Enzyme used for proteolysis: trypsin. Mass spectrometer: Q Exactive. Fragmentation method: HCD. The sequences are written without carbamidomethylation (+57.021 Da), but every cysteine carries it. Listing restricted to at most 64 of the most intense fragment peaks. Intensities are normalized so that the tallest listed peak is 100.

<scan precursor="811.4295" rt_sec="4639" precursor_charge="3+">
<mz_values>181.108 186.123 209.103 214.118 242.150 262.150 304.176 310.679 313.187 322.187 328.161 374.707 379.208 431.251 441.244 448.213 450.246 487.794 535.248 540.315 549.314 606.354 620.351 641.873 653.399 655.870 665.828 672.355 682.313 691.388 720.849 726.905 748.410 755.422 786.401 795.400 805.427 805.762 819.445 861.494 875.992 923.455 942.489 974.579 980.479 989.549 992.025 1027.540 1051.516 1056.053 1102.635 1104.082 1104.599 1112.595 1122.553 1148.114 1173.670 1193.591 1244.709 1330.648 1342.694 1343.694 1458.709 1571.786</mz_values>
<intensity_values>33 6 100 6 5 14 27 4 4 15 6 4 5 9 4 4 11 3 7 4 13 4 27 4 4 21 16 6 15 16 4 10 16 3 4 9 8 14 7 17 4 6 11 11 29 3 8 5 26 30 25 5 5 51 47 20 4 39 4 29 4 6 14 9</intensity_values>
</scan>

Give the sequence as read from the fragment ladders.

Taking the precursor at m/z 811.4295 with its charge of 3+, we get a neutral mass of 2431.267 Da.

Start at 19.018 (water plus a proton) and follow the y series from the C-terminus:
y2 262.150: +243.132 = maybe D + K, or R + S; order not shown
y(n) 448.213: +186.063 = maybe W, or A + D, or E + G; order not shown
y(n) 535.248: +87.035 = S
y(n) 682.313: +147.065 = F
y(n) 795.400: +113.087 = L/I
y(n) 923.455: +128.055 = Q
y(n) 980.479: +57.024 = G
y(n) 1051.516: +71.037 = A
y(n) 1122.553: +71.037 = A
y(n) 1193.591: +71.038 = A
y(n) 1330.648: +137.057 = H
y(n) 1458.709: +128.061 = Q
y(n) 1571.786: +113.077 = L/I
Subtracting the last y ion from MH+: 860.49 = an unresolved gap

Reading the b ions from the N-terminus, with a proton (1.007) as the start:
b2 209.103: +208.096 = maybe A + H; order not shown
b3 322.187: +113.084 = L/I
b4 379.208: +57.021 = G
b5 450.246: +71.038 = A
b6 549.314: +99.068 = V
b7 620.351: +71.037 = A
b8 748.410: +128.059 = Q
b9 861.494: +113.084 = L/I
b10 974.579: +113.085 = L/I
b11 1102.635: +128.056 = Q

These singly charged ions give only part of the sequence: [gap 208.096]LGAVAQLLQHAAAGQLFS[gap 186.063][gap 243.132]. Leu and Ile weigh the same, so both are written L.

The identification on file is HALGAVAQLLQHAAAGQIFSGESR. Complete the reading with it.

HA accounts for the 208.096 gap (calc. 208.096).
GE accounts for the 186.063 gap (calc. 186.064).
SR accounts for the 243.132 gap (calc. 243.133).
The peptide's calculated mass is 2431.272 Da.

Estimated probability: 99%
Identified fragments: {"a2": 181.108, "b2": 209.103, "int. AAA": 214.118, "int. QL": 242.150, "y2": 262.150, "b3-H2O": 304.176, "b7++": 310.679, "int. AQL": 313.187, "b3": 322.187, "int. AAGQ": 328.161, "b8++": 374.707, "b4": 379.208, "b9++": 431.251, "y4": 448.213, "b5": 450.246, "b10++": 487.794, "y5": 535.248, "b6": 549.314, "b7": 620.351, "b13++": 655.870, "y13++": 665.828, "y6": 682.313, "b14++": 691.388, "y14-H2O++": 720.849, "b15++": 726.905, "b8": 748.410, "b16++": 755.422, "y15++": 786.401, "y7": 795.400, "parent-H2O+++": 805.427, "parent-NH3+++": 805.762, "b17++": 819.445, "b9": 861.494, "b18++": 875.992, "y8": 923.455, "y18++": 942.489, "b10": 974.579, "y9": 980.479, "y19++": 992.025, "y20++": 1027.540, "y10": 1051.516, "y21++": 1056.053, "b11": 1102.635, "y22-NH3++": 1104.082, "y22++": 1112.595, "y11": 1122.553, "y23++": 1148.114, "y12": 1193.591, "y13": 1330.648, "y14": 1458.709, "y15": 1571.786}